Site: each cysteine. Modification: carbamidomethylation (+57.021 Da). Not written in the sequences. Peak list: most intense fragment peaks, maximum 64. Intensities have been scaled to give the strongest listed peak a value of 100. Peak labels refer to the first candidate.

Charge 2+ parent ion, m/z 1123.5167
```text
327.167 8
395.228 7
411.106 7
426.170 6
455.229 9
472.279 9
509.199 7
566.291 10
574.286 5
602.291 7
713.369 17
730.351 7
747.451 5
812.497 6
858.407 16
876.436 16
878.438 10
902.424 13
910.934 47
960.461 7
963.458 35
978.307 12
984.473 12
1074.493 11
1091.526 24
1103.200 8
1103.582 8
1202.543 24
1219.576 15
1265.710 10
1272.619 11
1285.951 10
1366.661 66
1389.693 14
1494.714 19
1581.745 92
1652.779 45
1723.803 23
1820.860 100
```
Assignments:
  395.228 y3
  566.291 y5
  713.369 y6
  876.436 y7
  963.458 y8
  1091.526 y9
  1219.576 y10
  1366.661 y11
  1494.714 y12
  1581.745 y13
  1652.779 y14
  1723.803 y15
  1820.860 y16
  910.934 y16(2+)
  984.473 y17(2+)
  426.170 b3
  858.407 y7-H2O
  1074.493 y9-NH3
  1202.543 y10-NH3
  902.424 y16-NH3(2+)
  327.167 PAAS internal
  455.229 PAASQ internal
Top candidate: DYFPAASQFQQSYFNGFTK [confident, 99%]
PTMs: none
Molecular formula: C106H140N24O31
Backbone bonds with an ion: 14 of 18
Neutral mass: 2245.019 Da
Residues whose order the peaks leave open: D1-Y2, N15-G16, F17-K19

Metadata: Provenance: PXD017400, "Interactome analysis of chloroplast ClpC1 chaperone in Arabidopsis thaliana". The specimen is from Arabidopsis thaliana. Sample conditions: material: rosette leaf, StrepTactin affinity eluate. Proteolysis: trypsin. The instrument used was Q Exactive.